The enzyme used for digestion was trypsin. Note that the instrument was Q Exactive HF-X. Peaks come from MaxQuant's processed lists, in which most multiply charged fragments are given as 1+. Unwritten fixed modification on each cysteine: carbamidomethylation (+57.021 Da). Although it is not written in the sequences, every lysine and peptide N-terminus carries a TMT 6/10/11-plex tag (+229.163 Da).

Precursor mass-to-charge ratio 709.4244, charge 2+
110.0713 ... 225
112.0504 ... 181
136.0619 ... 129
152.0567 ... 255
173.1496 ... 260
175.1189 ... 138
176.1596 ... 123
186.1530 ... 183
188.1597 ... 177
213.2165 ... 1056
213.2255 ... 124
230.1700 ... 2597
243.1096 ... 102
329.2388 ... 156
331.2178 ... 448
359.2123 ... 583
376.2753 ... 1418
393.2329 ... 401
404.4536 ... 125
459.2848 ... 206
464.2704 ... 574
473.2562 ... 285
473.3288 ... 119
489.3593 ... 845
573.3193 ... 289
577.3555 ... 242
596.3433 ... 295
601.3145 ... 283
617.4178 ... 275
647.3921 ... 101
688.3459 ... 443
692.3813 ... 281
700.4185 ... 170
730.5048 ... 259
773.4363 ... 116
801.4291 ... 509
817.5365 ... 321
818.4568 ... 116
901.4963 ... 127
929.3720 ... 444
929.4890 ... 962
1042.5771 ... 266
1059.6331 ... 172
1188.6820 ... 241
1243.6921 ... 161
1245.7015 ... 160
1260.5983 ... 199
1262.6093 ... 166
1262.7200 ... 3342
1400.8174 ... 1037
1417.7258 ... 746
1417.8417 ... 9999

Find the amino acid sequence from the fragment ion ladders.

The precursor's neutral mass is 1416.834 Da, given m/z 709.4244 and charge 2+.

y ladder as read from the C-terminus, with water plus a proton (19.018) as the base:
y1 376.2753: +357.2575 = K(+229.16)
y2 489.3593: +113.0840 = L/I
y3 617.4178: +128.0585 = Q
y4 730.5048: +113.0870 = L/I
y5 817.5365: +87.0317 = S
y7 1059.6331: +242.0966 = a gap that fits N + Q (order open)
From the final y ion to the full peptide (MH+): 358.21 = E with the terminal +229.16

b ions, from the N-terminus, starting at a proton (1.007):
b1 359.2123: +358.2050 = E with the terminal +229.16
b2 473.2562: +114.0439 = N
b3 601.3145: +128.0583 = Q
b4 688.3459: +87.0314 = S
b5 801.4291: +113.0832 = L/I
b6 929.4890: +128.0599 = Q
b7 1042.5771: +113.0881 = L/I
Beyond the last b ion, up to the whole peptide (MH+, less water): 357.25 = K(+229.16)

Spectrum assigned to ENQSLQIK (calc. 1416.834 Da). The masses do not tell L from I, so that choice is not read from the ladders.

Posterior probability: 99%
Ions assigned: 230.17 whole tag, 331.22 a1, 359.21 b1, 376.28 y1, 473.26 b2, 489.36 y2, 573.32 a3, 601.31 b3, 617.42 y3, 688.35 b4, 700.42 precursor-H2O²⁺, 730.50 y4, 773.44 a5, 801.43 b5, 817.54 y5, 901.50 a6, 929.49 b6, 1042.58 b7, 1059.63 y7, 1417.84 precursor